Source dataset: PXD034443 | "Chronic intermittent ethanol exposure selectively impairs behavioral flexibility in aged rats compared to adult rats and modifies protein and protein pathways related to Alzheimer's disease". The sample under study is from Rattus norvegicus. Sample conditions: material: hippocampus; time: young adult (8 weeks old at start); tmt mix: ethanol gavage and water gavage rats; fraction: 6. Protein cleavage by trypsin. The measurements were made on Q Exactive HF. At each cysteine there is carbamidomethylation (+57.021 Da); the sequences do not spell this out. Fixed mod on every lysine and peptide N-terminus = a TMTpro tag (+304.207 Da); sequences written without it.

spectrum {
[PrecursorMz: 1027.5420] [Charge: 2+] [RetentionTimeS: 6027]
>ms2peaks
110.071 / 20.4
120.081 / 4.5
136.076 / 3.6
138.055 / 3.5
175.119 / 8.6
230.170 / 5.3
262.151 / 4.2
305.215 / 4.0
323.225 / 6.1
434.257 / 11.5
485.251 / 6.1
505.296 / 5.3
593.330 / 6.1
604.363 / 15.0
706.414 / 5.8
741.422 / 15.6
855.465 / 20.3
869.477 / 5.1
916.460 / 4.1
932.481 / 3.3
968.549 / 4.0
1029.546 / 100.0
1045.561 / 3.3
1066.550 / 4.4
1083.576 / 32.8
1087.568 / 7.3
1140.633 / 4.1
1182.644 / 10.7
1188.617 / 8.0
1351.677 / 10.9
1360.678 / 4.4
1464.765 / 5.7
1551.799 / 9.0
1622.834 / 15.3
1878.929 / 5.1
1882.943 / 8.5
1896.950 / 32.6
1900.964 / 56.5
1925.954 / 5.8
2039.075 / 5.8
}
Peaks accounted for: 175.12: y1 +R, 485.25: y3 +YF, 434.26: b1 +E, 505.30: b2 +A, 1551.80: b12-H2O, 120.08: immonium F, 136.08: immonium Y, 305.22: intact tag
Call: EASIYTGITLSEYFR
How sure: high, 90%
Modified residues: only the fixed ones | Formula: C88[13C]7H145N19[15N]2O29 | Precursor mass error: +0.1 ppm | Intensity explained: 11% | Observed mass: 2053.069 Da | Stretches of unproven order: S3-E12, Y13-F14